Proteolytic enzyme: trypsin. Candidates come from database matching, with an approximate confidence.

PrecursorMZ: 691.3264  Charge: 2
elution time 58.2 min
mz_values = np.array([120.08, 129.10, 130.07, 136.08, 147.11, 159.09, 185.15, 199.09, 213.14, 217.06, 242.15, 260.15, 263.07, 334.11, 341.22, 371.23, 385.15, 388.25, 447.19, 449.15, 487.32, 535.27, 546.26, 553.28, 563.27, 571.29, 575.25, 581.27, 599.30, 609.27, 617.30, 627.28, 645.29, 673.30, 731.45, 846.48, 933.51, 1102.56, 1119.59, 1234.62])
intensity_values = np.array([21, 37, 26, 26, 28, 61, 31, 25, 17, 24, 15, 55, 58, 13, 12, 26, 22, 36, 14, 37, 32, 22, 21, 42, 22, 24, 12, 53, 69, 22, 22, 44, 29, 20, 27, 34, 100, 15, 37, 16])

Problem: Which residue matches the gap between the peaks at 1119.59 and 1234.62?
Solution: Observed difference: 115.03. Matching residue: aspartate (D). Residue mass: 115.03.

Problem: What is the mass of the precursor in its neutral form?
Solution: 1380.638 Da [(m/z − 1.00728) × 2].

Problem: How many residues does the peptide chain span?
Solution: It has 11 residues.

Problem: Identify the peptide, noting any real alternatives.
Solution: M(ox)DWSDMLVQLK
Reliability: high

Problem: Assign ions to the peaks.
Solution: y1 +K = 147.11, y3 +QL = 388.25, y4 +V = 487.32, y6 +ML = 731.45, y7 +D = 846.48, y8 +S = 933.51, y9 +W = 1119.59, y10 +D = 1234.62, b2 +M(ox)D = 263.07, b3 +W = 449.15, y3-17 = 371.23, y9-17 = 1102.56, b3-64 = 385.15, QL internal = 242.15, SDM internal = 334.11, LVQ internal = 341.22, SDML internal = 447.19, imm W = 159.09